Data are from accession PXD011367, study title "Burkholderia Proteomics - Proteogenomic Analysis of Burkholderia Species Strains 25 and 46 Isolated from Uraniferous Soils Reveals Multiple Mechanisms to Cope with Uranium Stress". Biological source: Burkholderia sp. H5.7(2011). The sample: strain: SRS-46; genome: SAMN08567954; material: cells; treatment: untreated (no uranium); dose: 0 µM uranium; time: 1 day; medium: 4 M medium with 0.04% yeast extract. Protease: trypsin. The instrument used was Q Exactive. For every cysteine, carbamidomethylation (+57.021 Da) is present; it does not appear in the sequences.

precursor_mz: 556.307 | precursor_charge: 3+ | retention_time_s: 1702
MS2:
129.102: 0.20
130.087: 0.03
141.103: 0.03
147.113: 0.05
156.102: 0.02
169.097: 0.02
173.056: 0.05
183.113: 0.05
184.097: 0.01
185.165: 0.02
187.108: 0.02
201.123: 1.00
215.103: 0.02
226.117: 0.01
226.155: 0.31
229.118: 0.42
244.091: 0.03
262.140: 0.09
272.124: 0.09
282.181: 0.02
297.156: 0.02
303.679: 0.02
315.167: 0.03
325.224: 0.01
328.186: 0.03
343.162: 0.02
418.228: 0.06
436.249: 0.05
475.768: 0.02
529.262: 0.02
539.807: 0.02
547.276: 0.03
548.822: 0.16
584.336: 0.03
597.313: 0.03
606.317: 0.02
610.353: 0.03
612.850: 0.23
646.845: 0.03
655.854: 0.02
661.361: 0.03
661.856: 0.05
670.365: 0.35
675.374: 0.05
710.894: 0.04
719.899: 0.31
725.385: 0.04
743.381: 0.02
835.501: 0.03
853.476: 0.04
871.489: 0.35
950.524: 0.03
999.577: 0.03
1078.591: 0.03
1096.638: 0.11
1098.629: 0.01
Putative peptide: DLVDGAPKPVKEGVDK
P(correct): 0.99
Next best: none found
PTMs: none
Elemental formula: C73H123N19O25
Calculated monoisotopic mass: 1665.8938 Da
Bond coverage: 12 of 15
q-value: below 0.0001
Neutral mass: 1665.899 Da
Order not fixed by the main ion series: D1-L2, P9-V10, G13-V14
Identified fragments: y1 +K = 147.113, y2 +D = 262.140, y4 +GV = 418.228, y5 +E = 547.276, y6 +K = 675.374, y8 +PV = 871.489, y8++ = 436.249, y9 +K = 999.577, y10 +P = 1096.638, y10++ = 548.822, y11++ +A = 584.336, y12++ +G = 612.850, y13++ +D = 670.365, y14++ +V = 719.899, b2 +DL = 229.118, b3 +V = 328.186, y1-H2O = 129.102, y1-NH3 = 130.087, y5-H2O = 529.262, y8-H2O = 853.476, y13-H2O++ = 661.361, y13-NH3++ = 661.856, y14-H2O++ = 710.894, a2 = 201.123, internal-AP-CO = 141.103, internal-AP = 169.097, internal-DG = 173.056, internal-VD-CO = 187.108, internal-VD = 215.103, internal-GAP = 226.117, internal-PK = 226.155, internal-DGA = 244.091, internal-VDG = 272.124, internal-KEG-H2O = 297.156, internal-KEG = 315.167, internal-KPV = 325.224, internal-VDGA = 343.162, internal-PVKEGV = 610.353